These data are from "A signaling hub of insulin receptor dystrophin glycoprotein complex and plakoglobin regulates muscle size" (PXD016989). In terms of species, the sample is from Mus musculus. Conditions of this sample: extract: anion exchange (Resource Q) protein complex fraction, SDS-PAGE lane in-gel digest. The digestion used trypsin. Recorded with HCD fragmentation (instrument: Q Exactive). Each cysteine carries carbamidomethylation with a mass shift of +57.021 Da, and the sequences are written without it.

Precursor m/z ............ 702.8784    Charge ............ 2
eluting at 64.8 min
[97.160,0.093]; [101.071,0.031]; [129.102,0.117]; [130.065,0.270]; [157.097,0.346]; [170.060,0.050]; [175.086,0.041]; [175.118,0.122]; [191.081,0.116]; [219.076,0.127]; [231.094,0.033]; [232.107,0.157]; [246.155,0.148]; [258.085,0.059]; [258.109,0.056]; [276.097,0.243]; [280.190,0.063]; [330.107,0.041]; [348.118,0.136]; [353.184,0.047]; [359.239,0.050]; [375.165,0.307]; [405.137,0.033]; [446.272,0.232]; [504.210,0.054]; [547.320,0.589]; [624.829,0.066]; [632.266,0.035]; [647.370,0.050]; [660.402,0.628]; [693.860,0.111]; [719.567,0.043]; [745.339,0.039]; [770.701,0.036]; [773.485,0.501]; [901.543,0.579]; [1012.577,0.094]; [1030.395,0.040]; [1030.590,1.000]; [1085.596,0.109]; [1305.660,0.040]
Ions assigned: Imm-Q = 101.071; a2 = 129.102; b2 = 157.097; y1 = 175.118; y2 = 246.155; int EQ = 258.109; int GW[Dioxidation] = 276.097; int W[Dioxidation]E-H2O = 330.107; int W[Dioxidation]E = 348.118; y3 = 359.239; b3 = 375.165; int GW[Dioxidation]E = 405.137; y4 = 446.272; b4 = 504.210; y5 = 547.320; y10++ = 624.829; b5 = 632.266; y6 = 660.402; y7 = 773.485; y8 = 901.543; y9-H2O = 1012.577; y9 = 1030.590
Candidate: VGW[Dioxidation]EQLLTSIAR
Match probability: 90%
Chemical formula: C62H101N17O20; Theoretical neutral mass: 1403.7409 Da; Precursor error: +1.0 ppm; Matched intensity: 78%; Bonds covered: 10 of 11; Protein match: Alpha-actinin-3 (Actn3, O88990); Species: Mus musculus; Measured neutral mass: 1403.742 Da